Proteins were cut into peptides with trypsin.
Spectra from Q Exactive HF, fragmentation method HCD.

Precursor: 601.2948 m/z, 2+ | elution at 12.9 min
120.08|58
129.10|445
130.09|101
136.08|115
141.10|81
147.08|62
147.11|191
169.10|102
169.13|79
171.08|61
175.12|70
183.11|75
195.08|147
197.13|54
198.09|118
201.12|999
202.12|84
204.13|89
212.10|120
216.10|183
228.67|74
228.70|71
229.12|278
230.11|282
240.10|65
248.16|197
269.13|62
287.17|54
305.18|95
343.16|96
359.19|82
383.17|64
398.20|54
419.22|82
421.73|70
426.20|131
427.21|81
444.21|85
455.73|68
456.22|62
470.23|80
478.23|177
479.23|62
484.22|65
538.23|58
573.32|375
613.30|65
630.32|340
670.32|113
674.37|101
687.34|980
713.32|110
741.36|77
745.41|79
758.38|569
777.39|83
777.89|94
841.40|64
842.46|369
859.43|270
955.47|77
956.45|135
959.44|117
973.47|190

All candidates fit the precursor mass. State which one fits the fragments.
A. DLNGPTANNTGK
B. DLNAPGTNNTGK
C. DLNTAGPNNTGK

C, sequence DLNTAGPNNTGK. The b and y ion matches total 8 for A, 8 for B and 12 for C.

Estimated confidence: 99%
Fragment annotation:
y1: 147.11
y2: 204.13
y3: 305.18
y4: 419.22
y6: 630.32
y7: 687.34
y8: 758.38
y9: 859.43
y10: 973.47
b2: 229.12
b3: 343.16
b4: 444.21
y1-H2O: 129.10
y1-NH3: 130.09
y3-H2O: 287.17
y6-NH3: 613.30
y7-NH3: 670.32
y8-NH3: 741.36
y10-H2O: 955.47
y10-H2O++: 478.23
b4-H2O: 426.20
a2: 201.12
internal NT-H2O: 198.09
internal PN: 212.10
internal NT: 216.10
internal TAG: 230.11
internal GPN: 269.13
internal GPNN: 383.17
internal PNNTG: 484.22